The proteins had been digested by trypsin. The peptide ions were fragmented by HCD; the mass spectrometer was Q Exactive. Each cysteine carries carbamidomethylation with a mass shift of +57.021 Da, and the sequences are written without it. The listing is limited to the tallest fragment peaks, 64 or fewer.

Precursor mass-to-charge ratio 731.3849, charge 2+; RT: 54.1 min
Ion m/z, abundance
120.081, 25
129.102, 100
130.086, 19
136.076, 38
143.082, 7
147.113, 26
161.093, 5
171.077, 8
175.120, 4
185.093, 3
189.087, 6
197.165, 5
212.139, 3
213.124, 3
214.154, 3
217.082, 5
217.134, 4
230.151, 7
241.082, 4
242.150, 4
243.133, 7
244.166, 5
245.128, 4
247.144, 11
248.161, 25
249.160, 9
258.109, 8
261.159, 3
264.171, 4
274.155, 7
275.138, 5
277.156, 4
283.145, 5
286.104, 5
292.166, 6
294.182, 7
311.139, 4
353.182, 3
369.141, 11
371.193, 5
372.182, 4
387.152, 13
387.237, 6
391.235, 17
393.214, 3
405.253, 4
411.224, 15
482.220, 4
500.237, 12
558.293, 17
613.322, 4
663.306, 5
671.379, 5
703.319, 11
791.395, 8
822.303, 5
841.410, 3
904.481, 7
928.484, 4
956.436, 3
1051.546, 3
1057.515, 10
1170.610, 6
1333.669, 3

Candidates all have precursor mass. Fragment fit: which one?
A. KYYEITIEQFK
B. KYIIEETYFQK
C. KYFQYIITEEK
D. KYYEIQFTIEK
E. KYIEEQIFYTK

Chosen: E (KYIEEQIFYTK). Match counts for b and y ions: 5 for A, 6 for B, 4 for C, 4 for D and 14 for E.

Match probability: 0.99
Peaks accounted for: 120.081 = imm F, 129.102 = y1-18, 130.086 = y1-17, 136.076 = imm Y, 147.113 = y1, 214.154 = internal QI-28, 230.151 = y2-18, 242.150 = internal QI, 243.133 = internal IE, 248.161 = y2, 249.160 = internal YI-28, 258.109 = internal EQ, 261.159 = internal IF, 264.171 = a2, 274.155 = b2-18, 275.138 = b2-17, 277.156 = internal YI, 283.145 = internal FY-28, 292.166 = b2, 311.139 = internal FY, 353.182 = internal EQI-18, 369.141 = internal EEQ-18, 371.193 = internal EQI, 387.152 = internal EEQ, 387.237 = b3-18, 393.214 = y3-18, 405.253 = b3, 411.224 = y3, 500.237 = internal IEEQ, 558.293 = y4, 671.379 = y5, 791.395 = b6, 904.481 = b7, 928.484 = y7, 1051.546 = b8, 1057.515 = y8, 1170.610 = y9, 1333.669 = y10